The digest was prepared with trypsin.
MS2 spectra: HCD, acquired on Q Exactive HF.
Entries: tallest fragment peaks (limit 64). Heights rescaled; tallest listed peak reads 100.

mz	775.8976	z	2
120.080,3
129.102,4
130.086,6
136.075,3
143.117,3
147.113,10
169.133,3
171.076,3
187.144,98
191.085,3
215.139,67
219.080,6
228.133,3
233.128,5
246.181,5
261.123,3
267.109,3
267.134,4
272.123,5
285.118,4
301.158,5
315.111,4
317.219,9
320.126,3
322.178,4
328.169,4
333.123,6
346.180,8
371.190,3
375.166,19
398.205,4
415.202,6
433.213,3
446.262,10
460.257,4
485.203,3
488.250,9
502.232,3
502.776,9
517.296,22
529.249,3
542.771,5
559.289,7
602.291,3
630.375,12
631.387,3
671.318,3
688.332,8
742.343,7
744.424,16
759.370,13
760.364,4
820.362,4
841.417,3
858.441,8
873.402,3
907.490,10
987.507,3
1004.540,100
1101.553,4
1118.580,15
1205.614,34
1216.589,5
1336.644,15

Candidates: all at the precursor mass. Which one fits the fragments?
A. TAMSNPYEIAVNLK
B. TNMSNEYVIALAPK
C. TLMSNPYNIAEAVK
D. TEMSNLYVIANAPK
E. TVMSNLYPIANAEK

C; TLMSNPYNIAEAVK. Matched b and y ions: 1 for A, 1 for B, 16 for C, 1 for D and 1 for E.

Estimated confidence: secure
Fragment assignments:
129.102 y1-H2O
130.086 y1-NH3
136.075 imm. Y
147.113 y1
187.144 a2
191.085 internal-MS-CO
215.139 b2
219.080 internal-MS
228.133 internal-NI
233.128 internal-PY-CO
246.181 y2
261.123 internal-PY
272.123 internal-AEA
315.111 internal-MSN-H2O
317.219 y3
328.169 b3-H2O
333.123 internal-MSN
346.180 b3
371.190 internal-AEAV
375.166 internal-NPY
415.202 b4-H2O
433.213 b4
446.262 y4
488.250 internal-PYNI
502.776 y9 2+
517.296 y5
529.249 b5-H2O
559.289 internal-PYNIA
630.375 y6
688.332 internal-PYNIAE
744.424 y7
907.490 y8
987.507 y9-NH3
1004.540 y9
1101.553 y10-NH3
1118.580 y10
1205.614 y11
1216.589 b11-H2O
1336.644 y12